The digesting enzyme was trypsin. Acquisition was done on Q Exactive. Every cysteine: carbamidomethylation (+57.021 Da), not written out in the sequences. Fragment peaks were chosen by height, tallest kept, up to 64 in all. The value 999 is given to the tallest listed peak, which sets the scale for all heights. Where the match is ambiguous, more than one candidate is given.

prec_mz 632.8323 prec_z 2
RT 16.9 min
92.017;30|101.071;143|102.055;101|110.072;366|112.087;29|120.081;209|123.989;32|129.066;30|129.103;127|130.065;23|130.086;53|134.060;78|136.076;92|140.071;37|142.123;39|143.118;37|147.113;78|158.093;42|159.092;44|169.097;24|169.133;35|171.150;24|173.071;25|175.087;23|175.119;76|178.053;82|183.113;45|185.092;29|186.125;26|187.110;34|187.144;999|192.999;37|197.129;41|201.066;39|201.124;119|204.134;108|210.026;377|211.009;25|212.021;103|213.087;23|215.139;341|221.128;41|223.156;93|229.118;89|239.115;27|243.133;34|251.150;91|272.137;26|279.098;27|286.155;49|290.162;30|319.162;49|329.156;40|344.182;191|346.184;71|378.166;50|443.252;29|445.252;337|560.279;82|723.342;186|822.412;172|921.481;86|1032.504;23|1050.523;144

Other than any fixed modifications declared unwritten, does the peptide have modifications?
No modification to report.

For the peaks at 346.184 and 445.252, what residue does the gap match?
Here the gap is 99.068, a match for valine (V) with its residue mass of 99.068.

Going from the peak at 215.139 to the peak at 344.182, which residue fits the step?
Observed 129.043, residue mass 129.043, matched to glutamate (E).

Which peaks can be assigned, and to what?
187.144 a2, 215.139 b2, 445.252 y5, 344.182 b3, 723.342 y7, 822.412 y8, 1050.523 y10, 201.124 internal-EV-CO, 102.055 imm E, 136.076 imm Y, 229.118 internal-EV, 921.481 y9, 560.279 y6, 175.119 y1, 346.184 y4, 378.166 internal-VYD, 158.093 y1-NH3, 197.129 b2-H2O, 329.156 y4-NH3, 243.133 internal-IE, 443.252 b4, 112.087 imm R-NH3, 279.098 internal-YD, 272.137 y3-NH3, 1032.504 y10-H2O

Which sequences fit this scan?
TIEVVYDVGGGR, confident

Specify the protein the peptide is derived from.
Peptidase A1 domain-containing protein (LOC100791245, K7MQS3), residues 470 to 481; the same sequence is also encoded elsewhere (other genes: 1).